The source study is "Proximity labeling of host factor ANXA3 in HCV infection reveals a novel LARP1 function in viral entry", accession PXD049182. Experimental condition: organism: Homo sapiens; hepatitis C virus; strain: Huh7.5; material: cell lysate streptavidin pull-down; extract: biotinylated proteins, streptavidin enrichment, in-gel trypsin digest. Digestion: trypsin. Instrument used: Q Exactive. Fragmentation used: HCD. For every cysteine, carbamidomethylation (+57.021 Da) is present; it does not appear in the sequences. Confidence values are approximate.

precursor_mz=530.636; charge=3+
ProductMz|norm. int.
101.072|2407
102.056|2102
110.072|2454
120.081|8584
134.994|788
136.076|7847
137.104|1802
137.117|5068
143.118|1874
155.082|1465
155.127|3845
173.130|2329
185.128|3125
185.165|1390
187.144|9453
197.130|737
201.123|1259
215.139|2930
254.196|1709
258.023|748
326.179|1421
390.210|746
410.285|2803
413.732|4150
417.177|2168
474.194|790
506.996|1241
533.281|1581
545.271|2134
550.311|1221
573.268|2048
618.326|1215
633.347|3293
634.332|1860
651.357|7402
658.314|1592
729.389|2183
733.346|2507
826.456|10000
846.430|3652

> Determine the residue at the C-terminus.
Lysine (K).

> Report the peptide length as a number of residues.
It contains 15 residues.

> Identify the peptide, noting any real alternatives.
K[+8.0142]AEVNTIPGFDGVVK[+8.0142] [0.99]

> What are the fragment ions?
y1 at 155.13, y2 at 254.20, y4 at 410.29, y8 at 826.46, y8^2 at 413.73, b5 at 550.31, b6 at 651.36, b6^2 at 326.18, y1-18 at 137.12, y4-17^2 at 197.13, b5-17 at 533.28, b6-18 at 633.35, b6-17 at 634.33, internal PG at 155.08, internal TI-28 at 187.14, internal TI at 215.14, internal PGFD at 417.18, internal PGFDGV at 573.27, immonium E at 102.06, immonium F at 120.08